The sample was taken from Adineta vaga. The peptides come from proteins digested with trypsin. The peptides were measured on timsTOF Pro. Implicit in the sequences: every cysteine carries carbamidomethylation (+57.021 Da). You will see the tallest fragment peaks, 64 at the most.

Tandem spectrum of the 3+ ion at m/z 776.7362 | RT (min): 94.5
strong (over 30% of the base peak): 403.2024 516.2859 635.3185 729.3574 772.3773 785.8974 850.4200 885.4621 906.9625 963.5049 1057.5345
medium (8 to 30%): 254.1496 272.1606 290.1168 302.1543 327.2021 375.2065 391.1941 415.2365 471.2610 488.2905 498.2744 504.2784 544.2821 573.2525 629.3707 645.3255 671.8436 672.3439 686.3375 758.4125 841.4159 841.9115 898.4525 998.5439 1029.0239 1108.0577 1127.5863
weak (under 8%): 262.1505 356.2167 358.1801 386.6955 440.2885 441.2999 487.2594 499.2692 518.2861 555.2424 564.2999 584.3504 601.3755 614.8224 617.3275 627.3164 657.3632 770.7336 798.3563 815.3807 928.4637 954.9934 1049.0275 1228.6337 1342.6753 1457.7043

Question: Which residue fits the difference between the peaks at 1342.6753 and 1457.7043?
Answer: Here the gap is 115.0290, a match for aspartate (D) with its residue mass of 115.0269.

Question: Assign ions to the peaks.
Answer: 254.1496: b3-18, 262.1505: y2, 272.1606: b3, 290.1168: internal-TGM, 302.1543: internal-GML, 356.2167: internal-LLE, 375.2065: a4, 386.6955: y6^2, 391.1941: y3, 403.2024: b4, 415.2365: internal-GMLL, 487.2594: internal-MLLE, 488.2905: a5, 498.2744: b5-18, 504.2784: y4, 516.2859: b5, 564.2999: y9^2, 601.3755: a6, 614.8224: y10^2, 629.3707: b6, 635.3185: y5, 671.8436: y11^2, 672.3439: y11^2 isotope, 729.3574: y12^2, 758.4125: b7, 770.7336: prec-18^3, 772.3773: y6, 785.8974: y13^2, 841.4159: y14-18^2, 841.9115: y14-17^2, 850.4200: y14^2, 885.4621: y7, 898.4525: y15-17^2, 906.9625: y15^2, 954.9934: y16-17^2, 963.5049: y16^2, 998.5439: y8, 1029.0239: y17^2, 1049.0275: y18-17^2, 1057.5345: y18^2, 1108.0577: y19^2, 1127.5863: y9, 1228.6337: y10, 1342.6753: y11, 1457.7043: y12

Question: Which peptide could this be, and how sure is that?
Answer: ITGMLLEIDNTELLHMLESR, secure, 99%

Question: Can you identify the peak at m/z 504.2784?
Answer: The identity of the m/z 504.2784 peak is y4: the last 4 residues (LESR), charge 1+.

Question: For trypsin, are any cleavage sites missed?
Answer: Zero missed sites.